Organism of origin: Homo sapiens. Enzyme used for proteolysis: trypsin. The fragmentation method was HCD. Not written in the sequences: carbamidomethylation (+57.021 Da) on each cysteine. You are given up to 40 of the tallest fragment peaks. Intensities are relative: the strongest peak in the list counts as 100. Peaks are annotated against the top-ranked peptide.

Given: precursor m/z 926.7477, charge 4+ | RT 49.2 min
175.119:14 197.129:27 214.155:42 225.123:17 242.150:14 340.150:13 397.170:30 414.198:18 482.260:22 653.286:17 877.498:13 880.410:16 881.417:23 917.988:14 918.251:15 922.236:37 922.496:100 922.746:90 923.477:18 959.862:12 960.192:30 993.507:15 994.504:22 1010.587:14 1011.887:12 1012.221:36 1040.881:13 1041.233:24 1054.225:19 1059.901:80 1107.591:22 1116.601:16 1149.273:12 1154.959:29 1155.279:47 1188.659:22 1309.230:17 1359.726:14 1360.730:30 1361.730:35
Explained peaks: [(175.12, "y1"), (877.50, "y7"), (959.86, "y23^3"), (1011.89, "y25^3"), (1040.88, "y26^3"), (1059.90, "y27^3"), (1116.60, "y29^3"), (1154.96, "y30^3"), (242.15, "b2"), (414.20, "b4"), (225.12, "b2-NH3"), (340.15, "b3-NH3"), (397.17, "b4-NH3"), (214.16, "a2"), (922.24, "precursor-H2O^4"), (922.50, "precursor-NH3^4"), (922.75, "precursor-NH3^4 13C"), (960.19, "y23^3 13C"), (1012.22, "y25^3 13C")]
Best candidate: QIDGIGSGVNFQLNNQHKFNILILYSTTRKER (prob. 0.90)
Mods: none; Chemical formula: C164H263N49O49; Monoisotopic mass: 3702.9594 Da; Precursor error: +0.6 ppm; Intensity explained: 58%; Protein: F-box only protein 4 (FBXO4, Q9UKT5); Species: Homo sapiens; Measured neutral mass: 3702.962 Da; Residues whose order the peaks leave open: Q1-I2, G8-V9, N10-Y25, S26-E31